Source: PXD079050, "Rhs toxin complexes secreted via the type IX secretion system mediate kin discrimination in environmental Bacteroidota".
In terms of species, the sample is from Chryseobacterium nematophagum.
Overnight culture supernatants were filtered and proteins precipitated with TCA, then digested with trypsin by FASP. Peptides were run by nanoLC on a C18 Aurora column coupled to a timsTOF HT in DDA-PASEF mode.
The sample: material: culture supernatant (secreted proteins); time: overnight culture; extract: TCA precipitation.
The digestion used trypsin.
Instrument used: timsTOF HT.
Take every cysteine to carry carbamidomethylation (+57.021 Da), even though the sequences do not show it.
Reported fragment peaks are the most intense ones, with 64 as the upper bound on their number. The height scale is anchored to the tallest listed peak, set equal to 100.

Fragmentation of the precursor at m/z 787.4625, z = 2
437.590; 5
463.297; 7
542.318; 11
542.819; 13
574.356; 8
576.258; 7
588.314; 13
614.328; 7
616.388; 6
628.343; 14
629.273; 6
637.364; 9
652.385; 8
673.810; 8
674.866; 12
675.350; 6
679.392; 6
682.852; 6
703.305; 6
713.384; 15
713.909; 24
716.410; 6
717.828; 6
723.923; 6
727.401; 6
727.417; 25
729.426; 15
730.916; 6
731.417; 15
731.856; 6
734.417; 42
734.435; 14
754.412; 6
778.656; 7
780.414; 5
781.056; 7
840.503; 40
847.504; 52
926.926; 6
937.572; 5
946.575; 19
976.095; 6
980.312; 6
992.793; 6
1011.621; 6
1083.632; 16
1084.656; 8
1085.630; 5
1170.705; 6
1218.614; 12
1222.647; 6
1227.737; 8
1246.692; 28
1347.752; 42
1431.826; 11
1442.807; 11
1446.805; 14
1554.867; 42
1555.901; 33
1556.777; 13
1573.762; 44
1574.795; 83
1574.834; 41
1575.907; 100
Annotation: {"y6": 637.36, "y7 +P": 734.42, "y8 +L": 847.50, "y9 +V": 946.58, "y10 +H": 1083.63, "y10++": 542.32, "y11 +Y": 1246.69, "y12 +T": 1347.75, "y13++ +L": 730.92, "b5": 628.34, "b6 +V": 727.42, "b7 +L": 840.50, "y7-H2O": 716.41, "y13-H2O": 1442.81, "int(PGKFSA)": 588.31, "y10++ 13C": 542.82}
Possible sequences:
  ILTYHVLPGKFSAK: 99%
Modifications: none
Molecular formula: C76H120N18O18
Calculated mass: 1572.9028 Da
Mass error: +4.9 ppm
Intensity explained: 33%
Bond coverage: 8 of 13
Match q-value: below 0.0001
Neutral mass: 1572.910 Da